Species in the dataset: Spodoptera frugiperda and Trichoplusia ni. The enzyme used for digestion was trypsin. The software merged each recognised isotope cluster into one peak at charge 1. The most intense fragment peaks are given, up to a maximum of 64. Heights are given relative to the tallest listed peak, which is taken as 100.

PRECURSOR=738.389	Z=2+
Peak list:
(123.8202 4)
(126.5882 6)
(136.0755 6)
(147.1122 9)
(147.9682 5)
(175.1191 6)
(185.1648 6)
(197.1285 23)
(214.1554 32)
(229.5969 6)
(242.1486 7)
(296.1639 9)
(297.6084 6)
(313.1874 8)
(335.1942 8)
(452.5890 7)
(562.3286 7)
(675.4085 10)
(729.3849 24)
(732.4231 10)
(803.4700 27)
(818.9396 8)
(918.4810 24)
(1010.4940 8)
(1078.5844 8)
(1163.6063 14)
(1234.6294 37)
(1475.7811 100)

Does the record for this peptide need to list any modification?
No, none.

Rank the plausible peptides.
QLAGSTDAGLNLSTK
Confidence: 99%
Alternative assignments: none found

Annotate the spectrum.
147.1122 -> y1, 214.1554 -> a2, 242.1486 -> b2, 296.1639 -> b3-NH3, 313.1874 -> b3, 335.1942 -> y3, 562.3286 -> y5, 675.4085 -> y6, 729.3849 -> parent-H2O^2, 732.4231 -> y7, 803.4700 -> y8, 918.4810 -> y9, 1010.4940 -> b11-H2O, 1163.6063 -> y12, 1234.6294 -> y13, 1475.7811 -> parent

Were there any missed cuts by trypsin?
No.